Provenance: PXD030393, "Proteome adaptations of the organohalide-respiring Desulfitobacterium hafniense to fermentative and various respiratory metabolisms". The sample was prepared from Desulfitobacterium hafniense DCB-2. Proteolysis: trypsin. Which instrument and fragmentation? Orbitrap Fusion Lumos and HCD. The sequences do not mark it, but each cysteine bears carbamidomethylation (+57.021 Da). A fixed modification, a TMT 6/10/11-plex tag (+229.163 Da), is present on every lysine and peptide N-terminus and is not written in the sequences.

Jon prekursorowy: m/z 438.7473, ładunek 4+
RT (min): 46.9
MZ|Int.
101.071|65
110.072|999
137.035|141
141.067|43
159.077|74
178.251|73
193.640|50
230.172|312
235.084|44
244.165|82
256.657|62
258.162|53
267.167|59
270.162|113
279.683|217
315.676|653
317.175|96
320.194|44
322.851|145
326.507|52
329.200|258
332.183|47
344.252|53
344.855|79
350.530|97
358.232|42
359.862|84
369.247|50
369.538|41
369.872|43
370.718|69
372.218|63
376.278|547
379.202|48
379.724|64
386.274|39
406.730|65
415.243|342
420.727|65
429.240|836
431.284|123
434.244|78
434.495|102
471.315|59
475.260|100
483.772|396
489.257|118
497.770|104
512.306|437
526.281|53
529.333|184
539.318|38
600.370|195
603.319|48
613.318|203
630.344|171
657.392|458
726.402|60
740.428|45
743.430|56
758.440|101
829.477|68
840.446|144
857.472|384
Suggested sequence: REDLNHTGAH[Oxidation]K
Match confidence: 0.90
Other possibilities: none
Intensity explained: 72%
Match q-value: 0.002
Species: Desulfitobacterium hafniense
Measured neutral mass: 1750.960 Da
Assignments: 110.07 imm(H); 141.07 internal-TG-H2O; 159.08 internal-TG; 193.64 b1++; 230.17 tag ion; 256.66 y2-NH3++; 258.16 b2++; 315.68 b3++; 329.20 y4++; 332.18 b6+++; 370.72 y5-H2O++; 372.22 b4++; 376.28 y1; 379.72 y5++; 386.27 b1; 420.73 b5-NH3++; 429.24 b5++; 434.24 p-H2O++++; 434.50 p-H2O++++ isotope; 489.26 b6-NH3++; 497.77 b6++; 512.31 y2-NH3; 529.33 y2; 600.37 y3; 603.32 b9-H2O++; 613.32 b3-NH3; 630.34 b3; 657.39 y4; 726.40 b4-NH3; 740.43 y5-H2O; 743.43 b4; 758.44 y5; 829.48 a5; 840.45 b5-NH3; 857.47 b5